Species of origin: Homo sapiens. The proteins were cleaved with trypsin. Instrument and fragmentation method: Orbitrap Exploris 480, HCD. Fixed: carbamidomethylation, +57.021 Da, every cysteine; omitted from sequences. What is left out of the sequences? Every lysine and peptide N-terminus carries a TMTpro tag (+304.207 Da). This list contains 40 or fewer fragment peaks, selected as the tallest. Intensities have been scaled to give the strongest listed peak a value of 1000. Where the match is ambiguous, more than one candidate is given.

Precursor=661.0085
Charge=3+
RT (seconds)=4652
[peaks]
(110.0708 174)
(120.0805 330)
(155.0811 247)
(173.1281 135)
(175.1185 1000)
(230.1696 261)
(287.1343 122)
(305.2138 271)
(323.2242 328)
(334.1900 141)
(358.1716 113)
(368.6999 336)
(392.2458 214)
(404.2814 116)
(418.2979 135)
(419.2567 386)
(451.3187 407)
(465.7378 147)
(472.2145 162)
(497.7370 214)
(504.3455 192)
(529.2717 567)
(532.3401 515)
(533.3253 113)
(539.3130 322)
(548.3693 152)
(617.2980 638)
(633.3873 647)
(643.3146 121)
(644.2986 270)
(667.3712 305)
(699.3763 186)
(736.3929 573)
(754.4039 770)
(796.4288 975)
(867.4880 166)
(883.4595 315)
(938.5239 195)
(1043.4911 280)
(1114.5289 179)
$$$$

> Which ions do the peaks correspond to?
immonium F (120.08), int(PG) (155.08), y1+ (175.12), tag ion (305.21), b1+ (392.25), y5+ (529.27), b2+ (539.31), b3+ (667.37), y7+ (699.38), b4-H2O+ (736.39), b4+ (754.40), y8+ (796.43), b5+ (867.49), y9+ (883.46), b6+ (938.52), y10+ (1043.49), y11+ (1114.53)

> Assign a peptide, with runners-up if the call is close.
  SFQSLACSPGLPAADR	firm